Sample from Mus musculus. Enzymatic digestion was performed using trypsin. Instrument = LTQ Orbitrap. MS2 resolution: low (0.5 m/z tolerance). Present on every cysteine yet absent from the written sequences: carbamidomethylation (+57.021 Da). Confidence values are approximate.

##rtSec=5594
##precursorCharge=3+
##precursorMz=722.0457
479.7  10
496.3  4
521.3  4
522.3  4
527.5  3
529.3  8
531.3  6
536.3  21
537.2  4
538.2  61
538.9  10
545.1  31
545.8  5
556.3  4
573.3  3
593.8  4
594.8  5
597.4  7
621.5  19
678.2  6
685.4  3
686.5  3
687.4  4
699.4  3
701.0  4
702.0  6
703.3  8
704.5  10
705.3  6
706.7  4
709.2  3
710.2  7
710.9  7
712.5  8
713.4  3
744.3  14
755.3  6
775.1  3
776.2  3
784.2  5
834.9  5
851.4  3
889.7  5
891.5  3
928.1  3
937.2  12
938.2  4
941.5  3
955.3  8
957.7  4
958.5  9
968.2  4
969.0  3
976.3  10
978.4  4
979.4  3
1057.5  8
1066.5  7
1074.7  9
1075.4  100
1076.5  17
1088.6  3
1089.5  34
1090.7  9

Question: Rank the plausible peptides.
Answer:
1) K[+6.0201]PVADCVISIPSFFTDAER[+6.0201]	99%

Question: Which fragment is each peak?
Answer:
1075.4,y_9
538.2,y_9++
1089.5,b_10
545.1,b_10++
536.3,b_10-H2O++
1076.5,y_9 13C
744.3,y_6
479.7,b_9-H2O++
976.3,b_9
1090.7,b_10 13C
1057.5,y_9-H2O
597.4,y_5
496.3,y_4
978.4,y_8
891.5,y_7
979.4,y_8 13C

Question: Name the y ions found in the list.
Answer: y4, y5, y6, y7, y8 and y9.

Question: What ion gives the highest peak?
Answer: For m/z 1075.4, the assignment is y_9: the last 9 residues (PSFFTDAER), charge 1+.

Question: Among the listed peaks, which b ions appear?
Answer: b9 and b10.